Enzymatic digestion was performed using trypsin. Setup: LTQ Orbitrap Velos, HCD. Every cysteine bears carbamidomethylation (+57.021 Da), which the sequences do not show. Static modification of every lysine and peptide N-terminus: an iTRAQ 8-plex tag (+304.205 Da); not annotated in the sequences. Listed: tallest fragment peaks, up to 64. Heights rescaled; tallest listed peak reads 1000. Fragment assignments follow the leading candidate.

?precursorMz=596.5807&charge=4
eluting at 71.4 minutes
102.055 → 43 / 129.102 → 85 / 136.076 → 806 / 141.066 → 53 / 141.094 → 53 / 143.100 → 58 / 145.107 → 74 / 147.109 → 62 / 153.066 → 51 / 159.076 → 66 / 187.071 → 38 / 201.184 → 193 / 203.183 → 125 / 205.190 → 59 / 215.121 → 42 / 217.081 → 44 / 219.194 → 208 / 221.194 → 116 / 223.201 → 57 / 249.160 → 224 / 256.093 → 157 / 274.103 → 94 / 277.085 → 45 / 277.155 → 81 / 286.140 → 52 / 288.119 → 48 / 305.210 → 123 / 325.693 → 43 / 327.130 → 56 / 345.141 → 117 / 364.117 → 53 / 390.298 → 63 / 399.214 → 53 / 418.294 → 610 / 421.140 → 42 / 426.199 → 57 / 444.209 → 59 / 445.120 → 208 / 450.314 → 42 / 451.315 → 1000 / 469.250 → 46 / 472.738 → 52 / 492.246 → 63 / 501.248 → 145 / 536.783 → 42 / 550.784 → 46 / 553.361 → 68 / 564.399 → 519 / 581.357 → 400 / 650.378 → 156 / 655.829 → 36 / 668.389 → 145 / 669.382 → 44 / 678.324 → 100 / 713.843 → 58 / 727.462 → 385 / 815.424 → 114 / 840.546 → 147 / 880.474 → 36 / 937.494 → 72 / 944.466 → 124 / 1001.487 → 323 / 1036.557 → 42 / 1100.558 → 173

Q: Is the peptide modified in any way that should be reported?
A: Yes. Present: oxidation on M4.

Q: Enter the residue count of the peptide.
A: A total of 16 residues.

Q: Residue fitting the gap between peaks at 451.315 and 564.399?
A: Peak-to-peak difference 113.084; matches leucine or isoleucine (L/I), residue mass 113.084.

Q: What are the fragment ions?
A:
451.315 y1
564.399 y2
727.462 y3
840.546 y4
418.294 b1
581.357 b2
668.389 b3
815.424 b4
944.466 b5
1001.487 b6
1100.558 b7
650.378 b3-H2O
880.474 b5-CH4SO
937.494 b6-CH4SO
1036.557 b7-CH4SO
390.298 a1
553.361 a2
141.066 internal GT-H2O
159.076 internal GT
187.071 internal EG
217.081 internal TD
249.160 internal IY-CO
256.093 internal GTD-H2O
274.103 internal GTD
277.085 internal M[Oxidation]E
277.155 internal IY
286.140 internal EGV
288.119 internal TDA
345.141 internal GTDA
364.117 internal SM[Oxidation]E
421.140 internal SM[Oxidation]EG
102.055 immonium E
136.076 immonium Y
305.210 cleaved tag
669.382 b3 iso1

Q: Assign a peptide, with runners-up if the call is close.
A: {"LYSM[Oxidation]EGVGTDAVIYLK": 0.99}

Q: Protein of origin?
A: Protein-serine/threonine kinase (Pdk3, A6IPZ9, Rattus norvegicus), residues 344 to 359.

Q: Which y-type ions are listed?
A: y1, y2, y3 and y4.